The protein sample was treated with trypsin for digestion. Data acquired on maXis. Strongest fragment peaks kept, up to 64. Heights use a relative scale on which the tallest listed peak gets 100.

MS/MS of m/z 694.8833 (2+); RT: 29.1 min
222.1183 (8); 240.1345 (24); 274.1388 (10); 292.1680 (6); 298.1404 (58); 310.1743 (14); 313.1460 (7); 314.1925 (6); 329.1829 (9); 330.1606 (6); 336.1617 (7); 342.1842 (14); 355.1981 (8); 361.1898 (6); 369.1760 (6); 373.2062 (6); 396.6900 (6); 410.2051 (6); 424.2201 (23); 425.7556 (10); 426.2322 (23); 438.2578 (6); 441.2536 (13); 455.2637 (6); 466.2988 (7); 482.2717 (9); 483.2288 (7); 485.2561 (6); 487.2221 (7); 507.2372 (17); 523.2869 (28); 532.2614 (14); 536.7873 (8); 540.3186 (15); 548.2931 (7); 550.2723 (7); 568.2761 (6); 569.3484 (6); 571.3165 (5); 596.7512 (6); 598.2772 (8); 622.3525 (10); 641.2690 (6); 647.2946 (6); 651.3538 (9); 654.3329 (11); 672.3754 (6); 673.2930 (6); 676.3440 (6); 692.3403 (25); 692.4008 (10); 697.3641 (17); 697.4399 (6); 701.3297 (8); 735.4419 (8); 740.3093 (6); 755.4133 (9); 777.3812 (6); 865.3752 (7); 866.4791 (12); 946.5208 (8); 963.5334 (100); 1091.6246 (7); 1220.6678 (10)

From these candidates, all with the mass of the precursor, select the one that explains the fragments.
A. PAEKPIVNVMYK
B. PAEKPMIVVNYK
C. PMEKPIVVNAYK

B. Number of matched b and y ions: 11 for A, 13 for B and 1 for C.

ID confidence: 99%
Explained peaks: y2-H2O = 292.17, b3 = 298.14, y2 = 310.17, AEK internal = 329.18, PMI internal = 342.18, EKP internal = 355.20, y3 = 424.22, b4 = 426.23, PMIV internal = 441.25, y8^2+ = 482.27, b5 = 523.29, PMIVV internal = 540.32, y5 = 622.35, b6 = 654.33, y6 = 735.44, b8 = 866.48, y8-NH3 = 946.52, y8 = 963.53, y9 = 1091.62, y10 = 1220.67